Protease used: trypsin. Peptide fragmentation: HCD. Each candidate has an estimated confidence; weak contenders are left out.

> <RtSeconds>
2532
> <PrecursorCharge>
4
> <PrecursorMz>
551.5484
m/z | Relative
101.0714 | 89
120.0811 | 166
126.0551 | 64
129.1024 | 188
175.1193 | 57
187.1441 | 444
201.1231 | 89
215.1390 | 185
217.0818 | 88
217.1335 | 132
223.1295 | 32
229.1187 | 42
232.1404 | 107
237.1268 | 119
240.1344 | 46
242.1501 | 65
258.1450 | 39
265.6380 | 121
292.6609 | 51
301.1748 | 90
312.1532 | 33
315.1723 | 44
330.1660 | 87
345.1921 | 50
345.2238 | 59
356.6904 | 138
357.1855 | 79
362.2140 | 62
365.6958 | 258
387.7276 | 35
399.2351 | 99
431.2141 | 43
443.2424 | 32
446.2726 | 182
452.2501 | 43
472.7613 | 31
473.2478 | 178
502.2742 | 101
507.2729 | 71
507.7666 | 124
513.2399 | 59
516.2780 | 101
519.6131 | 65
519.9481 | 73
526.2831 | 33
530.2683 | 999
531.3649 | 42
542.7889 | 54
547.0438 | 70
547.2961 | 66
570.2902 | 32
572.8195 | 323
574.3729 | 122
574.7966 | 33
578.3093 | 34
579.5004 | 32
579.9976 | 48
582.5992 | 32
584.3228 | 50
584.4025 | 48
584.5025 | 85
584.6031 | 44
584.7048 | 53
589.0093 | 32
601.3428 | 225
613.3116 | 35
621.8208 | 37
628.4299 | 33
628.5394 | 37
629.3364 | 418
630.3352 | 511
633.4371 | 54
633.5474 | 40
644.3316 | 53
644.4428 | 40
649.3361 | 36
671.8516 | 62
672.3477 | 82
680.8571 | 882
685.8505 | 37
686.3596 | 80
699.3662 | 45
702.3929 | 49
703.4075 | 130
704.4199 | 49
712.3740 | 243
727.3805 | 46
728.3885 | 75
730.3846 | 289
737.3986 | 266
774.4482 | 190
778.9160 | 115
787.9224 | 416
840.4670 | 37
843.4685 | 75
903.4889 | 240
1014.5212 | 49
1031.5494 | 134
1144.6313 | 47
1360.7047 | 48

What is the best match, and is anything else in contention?
RSTQGVTLTDLQEAEKTIGR
Confidence: 99%
Alternative assignments: none

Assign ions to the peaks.
101.0714 = imm. Q, 175.1193 = y1, 187.1441 = int(TL-CO), 201.1231 = int(VT), 215.1390 = int(TL), 217.0818 = int(TD), 229.1187 = int(DL), 232.1404 = y2, 237.1268 = b4 2+, 240.1344 = int(EK-H2O), 242.1501 = int(LQ), 258.1450 = int(EK), 265.6380 = b5 2+, 312.1532 = int(LTD-H2O), 315.1723 = b6 2+, 330.1660 = int(LTD), 345.1921 = b3, 345.2238 = y3, 356.6904 = b7-H2O 2+, 357.1855 = b7-NH3 2+, 365.6958 = b7 2+, 387.7276 = y7 2+, 431.2141 = int(TLTD), 443.2424 = y8-H2O 2+, 446.2726 = y4, 452.2501 = y8 2+, 472.7613 = b9 2+, 473.2478 = b4, 502.2742 = a5, 507.2729 = y9-H2O 2+, 507.7666 = y9-NH3 2+, 513.2399 = b5-NH3, 516.2780 = y9 2+, 530.2683 = b5, 547.0438 = p-H2O 4+, 547.2961 = p-NH3 4+, 572.8195 = y10 2+, 574.3729 = y5, 578.3093 = b11-NH3 2+, 601.3428 = a6, 621.8208 = y11-NH3 2+, 629.3364 = b6, 630.3352 = y11 2+, 671.8516 = y12-H2O 2+, 672.3477 = y12-NH3 2+, 680.8571 = y12 2+, 702.3929 = a7, 703.4075 = y6, 712.3740 = b7-H2O, 728.3885 = y13-H2O 2+, 730.3846 = b7, 737.3986 = y13 2+, 774.4482 = y7, 778.9160 = y14-H2O 2+, 787.9224 = y14 2+, 843.4685 = b8, 903.4889 = y8, 1014.5212 = y9-NH3, 1031.5494 = y9, 1144.6313 = y10, 1360.7047 = y12

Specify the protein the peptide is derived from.
Protein phosphatase 1 regulatory subunit 12A (PPP1R12A, O14974), residues 694 to 713.

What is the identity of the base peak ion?
The m/z 530.2683 peak is b5, meaning the first 5 residues (RSTQG), charge 1+.

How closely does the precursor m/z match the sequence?
With a calculated m/z of 551.5474, the error comes to +1.8 ppm.

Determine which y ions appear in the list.
y1, y2, y3, y4, y5, y6, y7, y8, y9, y10, y11, y12, y13 and y14.